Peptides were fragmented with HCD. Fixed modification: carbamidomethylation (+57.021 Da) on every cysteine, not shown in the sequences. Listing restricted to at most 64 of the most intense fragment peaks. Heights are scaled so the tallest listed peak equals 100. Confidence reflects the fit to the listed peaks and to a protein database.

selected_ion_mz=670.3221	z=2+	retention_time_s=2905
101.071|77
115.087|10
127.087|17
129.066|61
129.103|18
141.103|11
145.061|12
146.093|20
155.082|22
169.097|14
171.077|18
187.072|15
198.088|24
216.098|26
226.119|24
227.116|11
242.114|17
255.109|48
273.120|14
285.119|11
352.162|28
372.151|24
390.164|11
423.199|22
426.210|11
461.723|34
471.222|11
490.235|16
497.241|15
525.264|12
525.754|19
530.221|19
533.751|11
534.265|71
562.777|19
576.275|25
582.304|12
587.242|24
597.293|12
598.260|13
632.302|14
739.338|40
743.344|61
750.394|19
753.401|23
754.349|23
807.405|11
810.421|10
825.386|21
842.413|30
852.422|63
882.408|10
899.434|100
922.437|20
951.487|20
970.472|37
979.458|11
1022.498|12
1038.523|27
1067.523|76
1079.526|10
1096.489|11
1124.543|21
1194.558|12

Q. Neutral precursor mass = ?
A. Mass (neutral) 1338.630 Da, computed as (m/z − 1.00728) × 2.

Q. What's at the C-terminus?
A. Glycine, G.

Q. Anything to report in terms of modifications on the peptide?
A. No modifications to list.

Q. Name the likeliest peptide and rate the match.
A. GASGPAGVRGPNGDAG
Chance of being right: 0.99

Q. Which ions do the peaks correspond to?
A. y10 (899.43); a2 (101.07); y12 (1067.52); y12^2+ (534.27); b2 (129.07); y8 (743.34); b4-H2O (255.11); y11 (970.47); y9 (842.41); b5-H2O (352.16); b3 (216.10); b3-H2O (198.09); y7 (587.24); int(GPA) (226.12); b9 (753.40); int(GP) (155.08); b6-H2O (423.20); y13 (1124.54); y9-NH3 (825.39); y12-NH3^2+ (525.75); y6 (530.22); y13^2+ (562.78); int(SGP) (242.11); int(GP-CO) (127.09); int(DA) (187.07); int(PA) (169.10); b4 (273.12); y12-H2O^2+ (525.26); y14-NH3 (1194.56); int(SG) (145.06); int(PA-CO) (141.10); b10 (810.42); y10-NH3 (882.41)

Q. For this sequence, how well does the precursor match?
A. The m/z calculates to 670.3211, so the error is +1.5 ppm.

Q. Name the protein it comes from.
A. Collagen alpha-2(I) chain (COL1A2, P08123), residues 424 to 439.

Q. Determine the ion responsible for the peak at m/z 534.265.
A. The signal at m/z 534.265 corresponds to y12^2+, namely the last 12 residues (PAGVRGPNGDAG), charge 2+.